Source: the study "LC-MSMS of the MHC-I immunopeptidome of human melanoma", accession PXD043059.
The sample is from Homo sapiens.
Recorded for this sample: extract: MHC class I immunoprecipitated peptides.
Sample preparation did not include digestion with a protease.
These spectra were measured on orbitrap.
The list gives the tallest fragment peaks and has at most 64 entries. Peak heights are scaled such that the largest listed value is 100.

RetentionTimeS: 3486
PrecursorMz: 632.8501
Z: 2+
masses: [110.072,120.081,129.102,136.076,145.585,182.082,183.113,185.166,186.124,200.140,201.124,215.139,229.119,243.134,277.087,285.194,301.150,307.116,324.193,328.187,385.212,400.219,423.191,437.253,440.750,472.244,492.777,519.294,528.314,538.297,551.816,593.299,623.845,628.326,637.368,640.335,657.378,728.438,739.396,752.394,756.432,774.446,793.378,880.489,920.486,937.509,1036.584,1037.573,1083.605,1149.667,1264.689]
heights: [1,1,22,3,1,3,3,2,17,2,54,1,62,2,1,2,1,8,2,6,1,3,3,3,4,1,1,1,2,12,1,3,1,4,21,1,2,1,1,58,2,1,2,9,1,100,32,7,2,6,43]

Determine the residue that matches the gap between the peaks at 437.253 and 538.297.
The separation is 101.044, consistent with threonine (T) at residue mass 101.048.

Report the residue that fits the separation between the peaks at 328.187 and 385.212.
Gap: 57.025 | Match: glycine (G) | Residue mass: 57.021

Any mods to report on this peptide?
No reportable modification.

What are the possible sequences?
1. DLVGKDVTRVY, 99%

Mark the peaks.
y_1 = 182.08; y_3 = 437.25; y_4 = 538.30; y_5 = 637.37; y_6 = 752.39; y_7 = 880.49; y_7²⁺ = 440.75; y_8 = 937.51; y_9 = 1036.58; y_10 = 1149.67; b_2 = 229.12; b_3 = 328.19; b_4 = 385.21; b_6 = 628.33; b_9²⁺ = 492.78; b_10 = 1083.61; y_8-NH3 = 920.49; a_2 = 201.12; prec-H2O²⁺ = 623.85; prec = 1264.69; GK internal = 186.12; VGK internal = 285.19; GKD internal = 301.15; VGKD internal = 400.22; Y immonium = 136.08

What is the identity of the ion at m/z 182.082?
The identity of the m/z 182.082 peak is y_1: the last residue (Y), charge 1+.

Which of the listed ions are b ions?
b2, b3, b4, b6, b9 and b10.

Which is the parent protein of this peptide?
Transient receptor potential cation channel subfamily M member 1 (TRPM1, Q7Z4N2), residues 179 to 189.